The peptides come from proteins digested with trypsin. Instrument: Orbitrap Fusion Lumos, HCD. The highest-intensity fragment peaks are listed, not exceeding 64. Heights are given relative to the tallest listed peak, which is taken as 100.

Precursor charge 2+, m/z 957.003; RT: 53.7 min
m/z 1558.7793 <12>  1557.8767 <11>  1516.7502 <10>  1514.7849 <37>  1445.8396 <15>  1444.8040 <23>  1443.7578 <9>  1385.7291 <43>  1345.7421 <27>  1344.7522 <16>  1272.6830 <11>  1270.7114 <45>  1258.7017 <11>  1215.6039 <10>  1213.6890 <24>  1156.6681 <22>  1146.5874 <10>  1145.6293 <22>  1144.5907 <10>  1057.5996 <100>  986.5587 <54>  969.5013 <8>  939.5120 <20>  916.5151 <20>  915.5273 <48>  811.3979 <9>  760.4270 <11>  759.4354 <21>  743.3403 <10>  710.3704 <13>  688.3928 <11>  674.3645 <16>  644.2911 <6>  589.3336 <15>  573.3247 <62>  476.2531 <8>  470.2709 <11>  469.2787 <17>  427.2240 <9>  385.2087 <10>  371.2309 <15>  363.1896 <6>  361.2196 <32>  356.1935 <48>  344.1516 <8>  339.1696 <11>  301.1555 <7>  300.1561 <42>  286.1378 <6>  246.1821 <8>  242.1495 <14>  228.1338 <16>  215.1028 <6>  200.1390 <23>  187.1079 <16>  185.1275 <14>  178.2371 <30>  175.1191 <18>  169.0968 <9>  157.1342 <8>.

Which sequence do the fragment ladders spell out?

The precursor has m/z 957.003 and charge 2+, which gives a neutral mass of 1911.991 Da.

y series, C-terminal residue first, counted from water plus a proton (19.018):
y1 175.1191: +156.1013 = R
y3 361.2196: +186.1005 = maybe S + V; order not shown
y4 476.2531: +115.0335 = D
y5 589.3336: +113.0805 = L/I
y6 688.3928: +99.0592 = V
y7 759.4354: +71.0426 = A
y 915.5273: +156.0919 = maybe R, or G + V; order not shown
y 986.5587: +71.0314 = A
y 1057.5996: +71.0409 = A
y 1156.6681: +99.0685 = V
y 1213.6890: +57.0209 = G
y 1270.7114: +57.0224 = G
y 1385.7291: +115.0177 = D
y 1514.7849: +129.0558 = E
MH+ - last y ion: 398.21 = a gap of unknown composition

b series from the N-terminal end, starting value H+ (1.007):
b2 185.1275: +184.1202 = maybe A + L/I; order not shown
b3 300.1561: +115.0286 = D

Across the two ladders, b 300.1561 to the complement of y 1514.7849: 99.07 = V

Partial sequence: <gap 184.1202>DVEDGGVAA<gap 156.0919>AVLD<gap 186.1005>R. Any L could be I.

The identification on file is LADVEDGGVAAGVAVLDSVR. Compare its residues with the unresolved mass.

184.1202 Da is LA, whose residues add up to 184.121.
156.0919 Da is GV, whose residues add up to 156.090.
186.1005 Da is SV, whose residues add up to 186.100.
Its calculated mass is 1911.990 Da, and the precursor gives 1911.991.

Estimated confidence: very high, 99%
Peak annotations: 175.1191 y1 +R; 361.2196 y3 +SV; 476.2531 y4 +D; 589.3336 y5 +L; 688.3928 y6 +V; 759.4354 y7 +A; 915.5273 y9 +GV; 986.5587 y10 +A; 1057.5996 y11 +A; 1156.6681 y12 +V; 1213.6890 y13 +G; 1270.7114 y14 +G; 1385.7291 y15 +D; 1514.7849 y16 +E; 185.1275 b2 +LA; 300.1561 b3 +D; 157.1342 a2; 169.0968 int(SV-H2O); 187.1079 int(SV); 215.1028 int(DV); 228.1338 int(GVA); 242.1495 int(VAA); 286.1378 int(ADV)